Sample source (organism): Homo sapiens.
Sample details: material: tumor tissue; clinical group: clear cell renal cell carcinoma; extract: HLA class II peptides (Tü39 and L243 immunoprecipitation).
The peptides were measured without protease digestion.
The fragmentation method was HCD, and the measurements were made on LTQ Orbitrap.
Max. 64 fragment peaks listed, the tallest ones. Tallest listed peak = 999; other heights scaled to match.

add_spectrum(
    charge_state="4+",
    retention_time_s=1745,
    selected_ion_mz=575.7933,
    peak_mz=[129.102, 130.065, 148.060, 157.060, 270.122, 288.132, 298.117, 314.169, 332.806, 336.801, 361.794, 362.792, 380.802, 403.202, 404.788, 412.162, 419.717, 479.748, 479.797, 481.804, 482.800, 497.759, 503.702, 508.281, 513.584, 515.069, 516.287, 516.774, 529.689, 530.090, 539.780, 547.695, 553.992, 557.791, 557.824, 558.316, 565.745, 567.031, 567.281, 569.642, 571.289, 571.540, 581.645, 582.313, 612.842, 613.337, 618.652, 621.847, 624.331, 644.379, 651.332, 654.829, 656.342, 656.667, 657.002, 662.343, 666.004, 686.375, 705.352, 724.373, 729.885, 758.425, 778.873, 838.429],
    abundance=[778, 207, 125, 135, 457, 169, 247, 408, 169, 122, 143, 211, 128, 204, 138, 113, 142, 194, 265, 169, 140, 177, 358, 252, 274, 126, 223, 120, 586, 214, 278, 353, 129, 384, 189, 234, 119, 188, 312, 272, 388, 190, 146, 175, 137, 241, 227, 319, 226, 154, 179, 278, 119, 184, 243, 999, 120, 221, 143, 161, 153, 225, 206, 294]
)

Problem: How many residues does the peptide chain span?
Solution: It has 18 residues.

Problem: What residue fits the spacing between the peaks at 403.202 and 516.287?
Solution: For a gap of 113.085, the match is leucine or isoleucine (L/I), with residue mass 113.084.

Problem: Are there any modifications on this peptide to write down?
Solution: No, nothing to report.

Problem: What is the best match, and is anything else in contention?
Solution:
  EWNQRQSEQVEKNKINNR - 0.99

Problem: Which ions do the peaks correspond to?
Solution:
403.202 → y3
516.287 → y4
644.379 → y5
758.425 → y6
508.281 → y8++
557.824 → y9++
621.847 → y10++
686.375 → y11++
729.885 → y12++
581.645 → y14+++
624.331 → y15+++
662.343 → y16+++
724.373 → y17+++
612.842 → y10-H2O++
613.337 → y10-NH3++
298.117 → b2-H2O
412.162 → b3-H2O
288.132 → a2
571.289 → prec-H2O++++
571.540 → prec-NH3++++

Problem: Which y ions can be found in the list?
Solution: y3, y4, y5, y6, y8, y9, y10, y11, y12, y14, y15, y16 and y17.

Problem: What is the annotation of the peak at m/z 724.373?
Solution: m/z 724.373 = y17+++; the last 17 residues (WNQRQSEQVEKNKINNR), charge 3+.

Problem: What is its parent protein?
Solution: Clathrin light chain B (CLTB, P09497), residues 138 to 155.

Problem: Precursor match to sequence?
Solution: Computed m/z 575.7927, giving +1.0 ppm error.